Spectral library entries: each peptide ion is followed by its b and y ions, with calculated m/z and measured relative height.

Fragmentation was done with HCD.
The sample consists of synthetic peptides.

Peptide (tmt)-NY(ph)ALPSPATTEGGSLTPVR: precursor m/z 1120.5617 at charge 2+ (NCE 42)
[
1. 175.12; 35 [y1]
2. 344.21; 73 [b1]
3. 371.24; 32 [y3]
4. 472.29; 8 [y4]
5. 585.37; 4 [y5]
6. 587.24; 83 [b2]
7. 658.28; 100 [b3]
8. 672.40; 4 [y6]
9. 729.43; 5 [y7]
10. 771.36; 54 [b4]
11. 786.45; 31 [y8]
12. 915.49; 8 [y9]
13. 955.45; 6 [b6]
14. 1016.54; 9 [y10]
15. 1117.58; 7 [y11]
16. 1188.62; 3 [y12]
17. 1285.67; 16 [y13]
18. 1372.71; 5 [y14]
19. 1469.76; 44 [y15]
20. 1582.84; 6 [y16]
21. 1653.88; 4 [y17]
]

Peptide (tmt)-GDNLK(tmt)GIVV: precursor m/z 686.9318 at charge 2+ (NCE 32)
[
1. 217.15; 2 [y2]
2. 287.19; 3 [b1]
3. 402.22; 25 [b2]
4. 493.81; 22 [b5(2+)]
5. 516.26; 4 [b3]
6. 522.32; 21 [b6(2+)]
7. 578.86; 100 [b7(2+)]
8. 628.39; 93 [b8(2+)]
9. 629.35; 4 [b4]
10. 744.52; 4 [y5]
11. 857.60; 2 [y6]
12. 971.65; 8 [y7]
13. 1086.67; 1 [y8]
]

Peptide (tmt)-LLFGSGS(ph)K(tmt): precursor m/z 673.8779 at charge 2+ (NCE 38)
[
1. 343.25; 100 [b1]
2. 376.28; 41 [y1]
3. 456.34; 68 [b2]
4. 603.41; 26 [b3]
5. 660.43; 10 [b4]
6. 747.46; 9 [b5]
7. 804.48; 5 [b6]
]

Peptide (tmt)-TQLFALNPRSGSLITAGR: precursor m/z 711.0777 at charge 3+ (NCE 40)
[
1. 175.12; 82 [y1]
2. 232.14; 13 [y2]
3. 303.18; 12 [y3]
4. 331.22; 36 [b1]
5. 359.22; 3 [y7(2+)]
6. 404.23; 23 [y4]
7. 459.28; 61 [b2]
8. 517.31; 18 [y5]
9. 557.82; 37 [y11(2+)]
10. 572.36; 90 [b3]
11. 614.84; 9 [y12(2+)]
12. 630.39; 12 [y6]
13. 635.88; 11 [b9(2+)]
14. 671.38; 7 [y13(2+)]
15. 706.90; 12 [y14(2+)]
16. 717.43; 10 [y7]
17. 719.43; 74 [b4]
18. 751.42; 38 [b12(2+)]
19. 774.45; 33 [y8]
20. 780.44; 27 [y15(2+)]
21. 790.47; 100 [b5]
22. 807.96; 48 [b13(2+)]
23. 836.98; 22 [y16(2+)]
24. 861.48; 71 [y9]
25. 864.50; 21 [b14(2+)]
26. 901.01; 34 [y17(2+)]
27. 903.55; 37 [b6]
28. 915.03; 11 [b15(2+)]
29. 979.06; 27 [b17(2+)]
30. 1017.59; 32 [b7]
31. 1114.65; 6 [b8]
]

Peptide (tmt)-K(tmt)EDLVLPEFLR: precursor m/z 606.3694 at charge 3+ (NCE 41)
[
1. 175.12; 28 [y1]
2. 288.20; 3 [y2]
3. 294.22; 3 [b1(2+)]
4. 331.19; 3 [y5(2+)]
5. 358.74; 5 [b2(2+)]
6. 416.25; 100 [b3(2+)]
7. 435.27; 15 [y3]
8. 472.79; 31 [b4(2+)]
9. 522.33; 39 [b5(2+)]
10. 564.31; 3 [y4]
11. 578.87; 31 [b6(2+)]
12. 587.43; 1 [b1]
13. 627.40; 2 [b7(2+)]
14. 661.37; 24 [y5]
15. 691.92; 9 [b8(2+)]
16. 774.45; 10 [y6]
17. 831.50; 18 [b3]
18. 873.52; 6 [y7]
19. 944.58; 5 [b4]
20. 986.60; 15 [y8]
21. 1043.65; 5 [b5]
22. 1101.63; 3 [y9]
23. 1156.73; 3 [b6]
24. 1230.67; 3 [y10]
]

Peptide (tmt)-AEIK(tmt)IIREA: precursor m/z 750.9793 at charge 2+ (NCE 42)
[
1. 301.21; 61 [b1]
2. 375.20; 21 [y3]
3. 430.25; 100 [b2]
4. 450.80; 50 [b4(2+)]
5. 488.28; 22 [y4]
6. 507.34; 51 [b5(2+)]
7. 536.36; 21 [y7(2+)]
8. 543.33; 40 [b3]
9. 563.88; 40 [b6(2+)]
10. 600.88; 10 [y8(2+)]
11. 601.37; 25 [y5]
12. 641.93; 37 [b7(2+)]
13. 706.46; 12 [b8(2+)]
14. 900.59; 15 [b4]
15. 958.62; 19 [y6]
16. 1013.68; 8 [b5]
17. 1071.71; 38 [y7]
18. 1126.76; 9 [b6]
19. 1200.75; 21 [y8]
]

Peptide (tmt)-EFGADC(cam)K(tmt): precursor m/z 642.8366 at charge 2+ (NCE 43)
[
1. 359.21; 100 [b1]
2. 376.28; 29 [y1]
3. 506.28; 22 [b2]
4. 536.31; 80 [y2]
5. 563.30; 22 [b3]
6. 634.34; 14 [b4]
7. 651.33; 15 [y3]
8. 722.37; 6 [y4]
9. 749.37; 43 [b5]
10. 779.39; 14 [y5]
11. 909.40; 4 [b6]
12. 926.46; 19 [y6]
]

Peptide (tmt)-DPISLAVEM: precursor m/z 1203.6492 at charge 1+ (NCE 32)
[
1. 345.20; 57 [b1]
2. 442.25; 10 [b2]
3. 555.33; 32 [b3]
4. 642.37; 46 [b4]
5. 755.45; 54 [b5]
6. 826.49; 100 [b6]
7. 859.46; 3 [y8]
8. 925.56; 51 [b7]
9. 1054.60; 34 [b8]
]

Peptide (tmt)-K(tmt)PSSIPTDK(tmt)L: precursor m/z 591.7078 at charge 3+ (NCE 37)
[
1. 294.22; 29 [b1(2+)]
2. 342.74; 1 [b2(2+)]
3. 386.26; 13 [b3(2+)]
4. 401.75; 31 [y5(2+)]
5. 429.78; 100 [b4(2+)]
6. 458.29; 1 [y6(2+)]
7. 486.32; 66 [b5(2+)]
8. 489.36; 47 [y2]
9. 534.84; 2 [b6(2+)]
10. 585.37; 5 [b7(2+)]
11. 587.43; 27 [b1]
12. 593.85; 1 [y9(2+)]
13. 604.39; 14 [y3]
14. 642.88; 20 [b8(2+)]
15. 705.43; 18 [y4]
16. 771.51; 1 [b3]
17. 802.49; 73 [y5]
18. 858.54; 10 [b4]
19. 915.57; 3 [y6]
20. 971.63; 10 [b5]
21. 1002.60; 2 [y7]
22. 1089.64; 1 [y8]
23. 1186.69; 11 [y9]
24. 1284.76; 1 [b8]
]

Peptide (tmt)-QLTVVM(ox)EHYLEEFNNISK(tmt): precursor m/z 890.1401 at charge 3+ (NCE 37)
[
1. 120.08; 6 [imm(F)]
2. 358.23; 24 [b1]
3. 376.28; 57 [y1]
4. 463.31; 100 [y2]
5. 471.31; 22 [b2]
6. 572.36; 29 [b3]
7. 576.39; 33 [y3]
8. 592.32; 83 [b8(2+)]
9. 671.43; 67 [b4]
10. 673.85; 42 [b9(2+)]
11. 690.43; 28 [y4]
12. 730.39; 18 [b10(2+)]
13. 770.50; 64 [b5]
14. 794.92; 18 [b11(2+)]
15. 804.48; 43 [y5]
16. 859.44; 13 [b12(2+)]
17. 917.53; 18 [b6]
18. 951.55; 37 [y6]
19. 1046.58; 29 [b7]
20. 1080.59; 20 [y7]
21. 1209.63; 24 [y8]
22. 1322.72; 12 [y9]
23. 1485.78; 7 [y10]
]

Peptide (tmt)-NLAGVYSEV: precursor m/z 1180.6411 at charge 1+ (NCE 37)
[
1. 247.13; 1 [y2]
2. 344.21; 88 [b1]
3. 457.30; 60 [b2]
4. 528.33; 53 [b3]
5. 585.36; 100 [b4]
6. 684.42; 37 [b5]
7. 847.49; 12 [b6]
8. 934.52; 6 [b7]
9. 1063.56; 3 [b8]
]

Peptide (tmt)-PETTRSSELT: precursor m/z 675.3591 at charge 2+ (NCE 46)
[
1. 120.07; 39 [y1]
2. 233.15; 15 [y2]
3. 407.73; 28 [b5(2+)]
4. 451.25; 8 [b6(2+)]
5. 456.27; 100 [b2]
6. 494.77; 16 [b7(2+)]
7. 557.31; 77 [b3]
8. 559.29; 54 [b8(2+)]
9. 658.36; 43 [b4]
10. 692.36; 24 [y6]
11. 793.41; 23 [y7]
12. 894.45; 19 [y8]
13. 1023.50; 11 [y9]
]

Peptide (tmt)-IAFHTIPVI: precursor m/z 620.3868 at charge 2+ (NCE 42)
[
1. 132.10; 2 [y1]
2. 231.17; 14 [y2]
3. 328.22; 17 [y3]
4. 343.25; 28 [b1]
5. 349.71; 36 [b4(2+)]
6. 400.24; 27 [b5(2+)]
7. 414.29; 48 [b2]
8. 456.78; 2 [b6(2+)]
9. 561.36; 100 [b3]
10. 698.42; 25 [b4]
11. 799.47; 11 [b5]
12. 912.55; 1 [b6]
]

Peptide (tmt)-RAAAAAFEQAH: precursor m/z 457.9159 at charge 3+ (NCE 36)
[
1. 156.08; 100 [y1]
2. 193.64; 3 [b1(2+)]
3. 227.11; 14 [y2]
4. 264.68; 2 [b3(2+)]
5. 300.19; 2 [b4(2+)]
6. 335.71; 8 [b5(2+)]
7. 355.17; 1 [y3]
8. 371.23; 27 [b6(2+)]
9. 386.27; 2 [b1]
10. 444.77; 28 [b7(2+)]
11. 484.22; 1 [y4]
12. 509.29; 38 [b8(2+)]
13. 573.32; 15 [b9(2+)]
14. 599.38; 2 [b4]
15. 608.84; 1 [b10(2+)]
16. 631.28; 1 [y5]
17. 670.42; 4 [b5]
18. 741.46; 11 [b6]
19. 888.53; 4 [b7]
20. 1017.57; 7 [b8]
]